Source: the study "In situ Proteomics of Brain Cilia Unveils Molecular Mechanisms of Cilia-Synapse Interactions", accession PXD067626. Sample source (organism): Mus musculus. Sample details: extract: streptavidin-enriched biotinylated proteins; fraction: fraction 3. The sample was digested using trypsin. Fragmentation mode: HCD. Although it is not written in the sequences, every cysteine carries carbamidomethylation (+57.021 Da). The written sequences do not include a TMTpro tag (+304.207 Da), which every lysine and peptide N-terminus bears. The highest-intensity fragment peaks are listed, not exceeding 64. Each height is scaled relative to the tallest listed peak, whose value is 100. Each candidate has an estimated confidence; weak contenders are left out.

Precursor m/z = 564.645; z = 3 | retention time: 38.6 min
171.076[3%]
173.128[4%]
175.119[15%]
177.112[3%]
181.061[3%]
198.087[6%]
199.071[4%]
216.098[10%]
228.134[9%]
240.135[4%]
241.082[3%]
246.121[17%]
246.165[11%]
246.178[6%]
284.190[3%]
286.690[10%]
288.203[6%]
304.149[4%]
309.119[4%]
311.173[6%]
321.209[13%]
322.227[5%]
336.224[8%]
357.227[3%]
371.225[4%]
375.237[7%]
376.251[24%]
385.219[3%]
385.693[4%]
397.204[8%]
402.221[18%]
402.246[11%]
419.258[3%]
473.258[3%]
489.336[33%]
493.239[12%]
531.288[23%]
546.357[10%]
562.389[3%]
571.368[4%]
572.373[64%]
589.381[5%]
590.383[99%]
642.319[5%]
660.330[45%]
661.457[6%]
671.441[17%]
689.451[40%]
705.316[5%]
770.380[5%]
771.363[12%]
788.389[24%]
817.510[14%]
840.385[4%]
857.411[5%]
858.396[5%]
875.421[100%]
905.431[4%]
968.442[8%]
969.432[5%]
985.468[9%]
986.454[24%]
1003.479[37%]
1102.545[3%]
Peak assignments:
ion	m/z
y1 +R	175.119
y2 +L	288.203
y3 +N	402.246
y4 +E	531.288
y5 +E	660.330
y6 +Q	788.389
y7 +S	875.421
y8 +Q	1003.479
y9 +V	1102.545
b1 +A	376.251
b2 +L	489.336
b3 +T	590.383
b4 +V	689.451
b5 +Q	817.510
y3-NH3	385.219
y5-H2O	642.319
y6-H2O	770.380
y6-NH3	771.363
y6-H2O++	385.693
y7-H2O	857.411
y7-NH3	858.396
y8-H2O	985.468
y8-NH3	986.454
y8-H2O++	493.239
b3-H2O	572.373
b4-H2O	671.441
a3	562.389
a4	661.457
int(QS-H2O)	198.087
int(QS)	216.098
int(VQ)	228.134
Candidates:
1. ALTVQSQEENLR	0.99
Molecular formula: C65[13C]7H123N19[15N]2O25; Monoisotopic mass: 1690.9175 Da; Intensity explained: 77%; Bond coverage: 11 of 11; Taxon: Mus musculus; Measured neutral mass: 1690.913 Da; Cleavage: one end was not made by the enzyme